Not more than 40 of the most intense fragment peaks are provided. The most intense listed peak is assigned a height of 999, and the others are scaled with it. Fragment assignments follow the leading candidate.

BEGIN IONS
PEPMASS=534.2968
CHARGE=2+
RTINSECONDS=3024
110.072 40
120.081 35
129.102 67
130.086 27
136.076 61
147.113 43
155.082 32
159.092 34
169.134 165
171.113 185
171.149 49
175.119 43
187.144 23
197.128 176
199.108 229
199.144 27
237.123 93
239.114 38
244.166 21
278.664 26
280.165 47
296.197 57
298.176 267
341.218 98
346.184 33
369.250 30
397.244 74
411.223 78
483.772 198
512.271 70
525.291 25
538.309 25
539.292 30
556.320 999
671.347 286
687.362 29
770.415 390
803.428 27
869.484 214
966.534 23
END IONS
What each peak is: 556.320 y5, 770.415 y7, 671.347 y6, 298.176 b3, 199.108 b2, 869.484 y8, 483.772 y9^2, 171.113 a2, 197.128 int(PV), 169.134 int(PV-28), 411.223 int(PVVD), 397.244 b4, 512.271 b5, 296.197 int(PVV), 171.149 int(VV-28), 280.165 b3-18, 175.119 y1, 346.184 y3, 369.250 a4, 539.292 y5-17, 199.144 int(VV), 278.664 y5^2, 525.291 prec-18^2, 966.534 y9
Rank 1: TPVVDPLGNR [firm, 99%]
Modified residues: none
Chemical formula: C46H78N14O15
Theoretical neutral mass: 1066.5771 Da
Precursor mass error: +1.8 ppm
Share of listed intensity explained: 84%
Cleavages seen: 7 of 9
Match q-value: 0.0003
Protein match: RP-S13, rpsM (A0A0F7SIK2)
Position in protein: 71-80
Precursor neutral mass: 1066.579 Da
Order not shown by the fragments: P6-L7, G8-N9

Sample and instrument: Sample source (organism): Phaffia rhodozyma. Sample details: strain: CBS 6938; material: cells; time: 12 h culture; extract: K-ε-GG ubiquitin remnant peptide enrichment. The digesting enzyme was trypsin. Recorded with HCD fragmentation (instrument: Q Exactive HF-X).